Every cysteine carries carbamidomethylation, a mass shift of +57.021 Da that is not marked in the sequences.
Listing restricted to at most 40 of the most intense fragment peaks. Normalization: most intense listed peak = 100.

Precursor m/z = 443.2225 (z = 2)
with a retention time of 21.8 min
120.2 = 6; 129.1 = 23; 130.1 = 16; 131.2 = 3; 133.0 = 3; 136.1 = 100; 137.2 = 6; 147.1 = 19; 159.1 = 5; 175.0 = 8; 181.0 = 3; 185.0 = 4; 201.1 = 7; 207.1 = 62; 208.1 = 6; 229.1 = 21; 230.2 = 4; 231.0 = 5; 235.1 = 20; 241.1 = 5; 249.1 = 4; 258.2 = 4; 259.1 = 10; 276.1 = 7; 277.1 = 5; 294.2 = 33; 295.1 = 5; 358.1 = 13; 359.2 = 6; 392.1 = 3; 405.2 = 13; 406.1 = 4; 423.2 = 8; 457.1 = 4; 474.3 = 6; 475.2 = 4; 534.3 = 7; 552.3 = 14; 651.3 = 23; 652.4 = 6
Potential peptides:
* AYVEEFK, probability 99%
Explained intensity: 66%
Bond coverage: 5 of 6
Labelled peaks: imm(Y) = 136.1 | a2 = 207.1 | y2 = 294.2 | y1-H2O = 129.1 | y5 = 651.3 | b2 = 235.1 | y1 = 147.1 | y4 = 552.3 | y3-H2O = 405.2 | y3 = 423.2 | y4-H2O = 534.3 | y5 isotope = 652.4 | imm(F) = 120.2

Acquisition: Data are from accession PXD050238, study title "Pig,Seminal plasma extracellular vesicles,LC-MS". Sample species: Sus scrofa domesticus. The sample: strain: Yorkshire; material: seminal plasma extracellular vesicles; extract: ultracentrifugation-isolated vesicles, urea lysis, FASP trypsin digest. Proteins were cut into peptides with trypsin. Acquired on Orbitrap Fusion with HCD. Fragment m/z values are accurate only to about 0.5.